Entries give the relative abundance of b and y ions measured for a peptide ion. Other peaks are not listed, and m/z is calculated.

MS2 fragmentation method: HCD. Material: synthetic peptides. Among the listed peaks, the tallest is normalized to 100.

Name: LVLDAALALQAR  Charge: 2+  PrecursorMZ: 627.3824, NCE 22
175.119 : 7 = y1+
213.160 : 100 = b2+
246.156 : 19 = y2+
326.244 : 20 = b3+
374.215 : 37 = y3+
407.251 : 1 = y8++
441.271 : 20 = b4+
464.764 : 1 = y9++
487.299 : 60 = y4+
512.308 : 25 = b5+
521.306 : 41 = y10++
558.336 : 92 = y5+
570.840 : 3 = y11++
583.345 : 43 = b6+
671.420 : 70 = y6+
696.429 : 30 = b7+
742.457 : 62 = y7+
767.466 : 28 = b8+
813.494 : 35 = y8+
880.550 : 12 = b9+
928.521 : 59 = y9+
1008.609 : 5 = b10+
1041.605 : 98 = y10+
1079.646 : 2 = b11+
1140.674 : 2 = y11+

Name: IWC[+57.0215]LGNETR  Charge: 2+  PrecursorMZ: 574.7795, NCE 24
276.167 : 5 = y2+
300.171 : 42 = b2+
425.198 : 16 = y7++
460.201 : 20 = b3+
518.237 : 23 = y8++
519.252 : 3 = y4+
576.274 : 31 = y5+
689.358 : 34 = y6+
849.388 : 100 = y7+
1035.468 : 7 = y8+

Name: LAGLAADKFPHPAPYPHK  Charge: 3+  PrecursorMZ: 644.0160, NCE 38
147.113 : 17 = y1+
185.128 : 53 = b2+
242.150 : 100 = b3+
284.172 : 22 = y2+
355.234 : 4 = b4+
381.224 : 85 = y3+
405.219 : 2 = y7++
426.271 : 2 = b5+
473.748 : 6 = y8++
522.275 : 4 = y9++
544.288 : 7 = y4+
561.309 : 3 = b11++
595.809 : 3 = y10++
641.341 : 54 = y5+
659.856 : 4 = y11++
712.378 : 14 = y6+
717.370 : 3 = y12++
752.888 : 4 = y13++
775.412 : 5 = b15++
788.407 : 6 = y14++
809.430 : 71 = y7+
873.460 : 3 = y16++
887.499 : 5 = b9+
946.489 : 7 = y8+
1043.542 : 37 = y9+
1190.611 : 9 = y10+
1433.732 : 3 = y12+

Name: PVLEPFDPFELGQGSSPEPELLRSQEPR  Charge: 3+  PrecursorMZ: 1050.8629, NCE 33
175.119 : 6 = y1+
197.128 : 100 = b2+
272.172 : 57 = y2+
310.213 : 53 = b3+
401.214 : 1 = y3+
439.255 : 48 = b4+
499.791 : 2 = y8++
529.273 : 2 = y4+
536.308 : 3 = b5+
612.838 : 9 = y10++
616.305 : 5 = y5+
683.376 : 1 = b6+
725.886 : 4 = y12++
769.402 : 5 = y13++
798.403 : 7 = b7+
812.918 : 1 = y14++
841.429 : 7 = y15++
905.458 : 10 = y16++
933.969 : 16 = y17++
990.511 : 14 = y18++
998.574 : 3 = y8+
1042.524 : 2 = b9+
1055.032 : 5 = y19++
1128.566 : 2 = y20++
1177.093 : 87 = y21++
1224.670 : 7 = y10+
1234.606 : 7 = y22++
1308.141 : 3 = y23++
1356.667 : 37 = y24++
1421.188 : 4 = y25++
1450.765 : 2 = y12+
1469.731 : 2 = b13+
1477.730 : 6 = y26++

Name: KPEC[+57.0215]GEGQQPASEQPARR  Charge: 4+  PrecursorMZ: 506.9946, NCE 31
175.119 : 2 = y1+
226.155 : 3 = b2+
314.188 : 1 = y5++
337.849 : 12 = y9+++
355.198 : 2 = b3+
378.709 : 1 = y6++
379.661 : 2 = b7++
422.225 : 6 = y7++
443.690 : 5 = b8++
457.744 : 7 = y8++
499.310 : 1 = y4+
506.270 : 100 = y9++
507.719 : 4 = b9++
515.228 : 1 = b4+
570.299 : 10 = y10++
572.250 : 3 = b5+
634.329 : 2 = y11++
701.292 : 11 = b6+
758.314 : 7 = b7+
886.372 : 11 = b8+
1014.431 : 2 = b9+

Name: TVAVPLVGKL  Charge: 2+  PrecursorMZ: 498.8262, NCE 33
132.102 : 1 = y1+
201.123 : 79 = b2+
260.197 : 9 = y2+
265.189 : 1 = y5++
272.160 : 84 = b3+
313.715 : 12 = y6++
317.218 : 26 = y3+
363.250 : 1 = y7++
371.229 : 5 = b4+
416.287 : 26 = y4+
468.282 : 1 = b5+
529.371 : 5 = y5+
581.366 : 1 = b6+
626.424 : 100 = y6+
725.492 : 10 = y7+
796.529 : 37 = y8+
895.598 : 1 = y9+

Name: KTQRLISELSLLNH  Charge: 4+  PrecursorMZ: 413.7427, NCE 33
156.077 : 100 = y1+
192.106 : 1 = y3++
230.150 : 1 = b2+
248.648 : 3 = y4++
257.658 : 1 = b4++
270.120 : 21 = y2+
292.164 : 1 = y5++
314.200 : 2 = b5++
358.208 : 1 = b3+
370.742 : 6 = b6++
383.204 : 24 = y3+
413.227 : 14 = y7++
478.780 : 26 = b8++
496.288 : 10 = y4+
513.285 : 3 = y9++
535.322 : 4 = b9++
569.827 : 3 = y10++
578.838 : 2 = b10++
583.320 : 8 = y5+
627.394 : 2 = b5+
696.404 : 1 = y6+
740.478 : 3 = b6+
825.446 : 1 = y7+
827.510 : 1 = b7+
956.552 : 5 = b8+
1025.563 : 1 = y9+

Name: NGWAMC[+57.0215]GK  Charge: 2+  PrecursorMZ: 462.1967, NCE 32
147.113 : 5 = y1+
172.072 : 16 = b2+
204.134 : 14 = y2+
283.625 : 1 = y5++
358.151 : 16 = b3+
364.165 : 47 = y3+
376.665 : 1 = y6++
429.188 : 2 = b4+
495.205 : 39 = y4+
566.242 : 100 = y5+
752.322 : 15 = y6+
809.343 : 10 = y7+

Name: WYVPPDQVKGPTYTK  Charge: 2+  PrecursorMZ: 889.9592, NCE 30
147.113 : 1 = y1+
248.160 : 3 = y2+
350.150 : 33 = b2+
411.224 : 2 = y3+
449.218 : 5 = b3+
546.271 : 1 = b4+
568.801 : 1 = y10++
609.324 : 1 = y5+
617.327 : 6 = y11++
665.854 : 100 = y12++
666.346 : 69 = y6+
715.388 : 7 = y13++
794.441 : 3 = y7+
893.509 : 1 = y8+
1021.568 : 2 = y9+
1136.595 : 2 = y10+
1233.647 : 7 = y11+
1330.700 : 29 = y12+
1429.769 : 2 = y13+

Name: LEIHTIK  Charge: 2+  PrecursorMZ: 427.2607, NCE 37
147.113 : 100 = y1+
243.134 : 63 = b2+
249.655 : 19 = y4++
260.197 : 23 = y2+
306.197 : 21 = y5++
361.245 : 75 = y3+
493.277 : 7 = b4+
498.303 : 55 = y4+
594.325 : 7 = b5+
611.388 : 28 = y5+
740.430 : 16 = y6+

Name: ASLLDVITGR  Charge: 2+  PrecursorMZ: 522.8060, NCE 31
159.076 : 5 = b2+
175.119 : 2 = y1+
232.140 : 5 = y2+
272.160 : 14 = b3+
333.188 : 13 = y3+
385.245 : 4 = b4+
387.229 : 1 = y7++
443.771 : 2 = y8++
446.272 : 30 = y4+
500.271 : 3 = b5+
545.341 : 30 = y5+
599.340 : 2 = b6+
660.367 : 100 = y6+
773.452 : 61 = y7+
886.536 : 13 = y8+
973.568 : 2 = y9+